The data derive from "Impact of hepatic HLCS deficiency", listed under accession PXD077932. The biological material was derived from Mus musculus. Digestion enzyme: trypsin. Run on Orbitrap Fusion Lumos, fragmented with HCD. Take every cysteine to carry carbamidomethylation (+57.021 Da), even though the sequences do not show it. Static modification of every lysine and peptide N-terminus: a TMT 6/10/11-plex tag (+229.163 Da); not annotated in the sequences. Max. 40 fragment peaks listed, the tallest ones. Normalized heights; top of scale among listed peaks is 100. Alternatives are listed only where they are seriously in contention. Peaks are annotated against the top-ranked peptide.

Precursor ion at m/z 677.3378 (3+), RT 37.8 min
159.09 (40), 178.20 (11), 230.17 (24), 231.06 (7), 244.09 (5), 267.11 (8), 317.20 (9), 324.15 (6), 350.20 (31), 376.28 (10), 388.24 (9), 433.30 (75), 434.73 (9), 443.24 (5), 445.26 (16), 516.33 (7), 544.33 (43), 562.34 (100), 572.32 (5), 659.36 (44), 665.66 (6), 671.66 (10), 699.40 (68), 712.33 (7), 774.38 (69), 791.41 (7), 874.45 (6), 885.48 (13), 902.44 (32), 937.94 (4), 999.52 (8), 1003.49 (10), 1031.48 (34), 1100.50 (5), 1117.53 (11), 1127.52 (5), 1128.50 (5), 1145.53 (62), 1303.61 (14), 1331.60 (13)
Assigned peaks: y1+ = 376.28, y2+ = 433.30, y3+ = 562.34, y4+ = 699.40, y4++ = 350.20, y5+ = 885.48, y5++ = 443.24, y6+ = 999.52, b1+ = 317.20, b2+ = 388.24, b3+ = 445.26, b4+ = 544.33, b5+ = 659.36, b6+ = 774.38, b7+ = 902.44, b8+ = 1031.48, b9+ = 1145.53, b10+ = 1331.60, y5-NH3++ = 434.73, b9-H2O+ = 1127.52, b9-NH3+ = 1128.50, a4+ = 516.33, a7+ = 874.45, a8+ = 1003.49, a9+ = 1117.53, a10+ = 1303.61, precursor-NH3+++ = 671.66, internal-DD = 231.06, internal-DQ = 244.09, internal-HE = 267.11, internal-WH = 324.15, imm W = 159.09, cleaved tag = 230.17
ID: SAGVDDQENWHEGK (0.99)
Mods: only the fixed ones
Elemental formula: C81[13C]8H134N22[15N]2O30
Calculated monoisotopic mass: 2028.9907 Da
Cleavages seen: 13 of 13
Protein match: Cytosol aminopeptidase (Lap3, Q9CPY7)
Organism: Mus musculus
Neutral mass: 2028.992 Da
Order not fixed by the main ion series: none